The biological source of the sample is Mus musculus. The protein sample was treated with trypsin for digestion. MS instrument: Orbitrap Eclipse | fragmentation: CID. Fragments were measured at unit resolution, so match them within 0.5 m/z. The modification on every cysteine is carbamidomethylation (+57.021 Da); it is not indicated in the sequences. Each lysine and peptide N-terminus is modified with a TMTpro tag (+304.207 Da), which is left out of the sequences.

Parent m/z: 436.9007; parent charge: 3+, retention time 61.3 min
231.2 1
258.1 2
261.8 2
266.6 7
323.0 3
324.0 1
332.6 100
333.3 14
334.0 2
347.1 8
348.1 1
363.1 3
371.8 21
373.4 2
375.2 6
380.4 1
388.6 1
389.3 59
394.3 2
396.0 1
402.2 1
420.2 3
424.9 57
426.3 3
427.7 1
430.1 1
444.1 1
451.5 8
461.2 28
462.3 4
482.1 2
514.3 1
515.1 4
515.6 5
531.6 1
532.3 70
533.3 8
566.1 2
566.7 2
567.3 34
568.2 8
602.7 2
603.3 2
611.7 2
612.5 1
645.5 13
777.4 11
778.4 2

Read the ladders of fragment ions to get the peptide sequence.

In neutral form, the 3+ precursor at m/z 436.9007 has a mass of 1307.680 Da.

Reading from the C-terminal end, the y series starts at water plus a proton (19.018):
y 347.1: +328.1 = a gap, not read here
y 461.2: +114.1 = N
y 532.3: +71.1 = A
y 645.5: +113.2 = L/I
Whole peptide (MH+) minus the last y ion: 663.2 = a gap, not read here

The b-ion series, read from the N-terminus, with a start of 1.007 (one proton):
b1 420.2: +419.2 = D with the terminal +304.21
b2 567.3: +147.1 = F
b4 777.4: +210.1 = a gap that could be L/I + P

Between the cleavages of b 567.3 and y 645.5, by the precursor mass: 96.9 = P

Result: DFPLAN<gap 328.1>, incomplete where a mass is shown. Leu and Ile weigh the same, so both are written L.

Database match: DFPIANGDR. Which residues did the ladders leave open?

GDR weighs 328.150, for the gap of 328.1.
The whole peptide comes to 1307.679 Da, against 1307.680 measured.

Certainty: high, 99%
Labelled peaks:
347.1	y3
461.2	y4
532.3	y5
266.6	y5^2
645.5	y6
371.8	y7^2
420.2	b1
567.3	b2
777.4	b4
389.3	b4^2
424.9	b5^2
462.3	y4+i
533.3	y5+i
568.2	b2+i
778.4	b4+i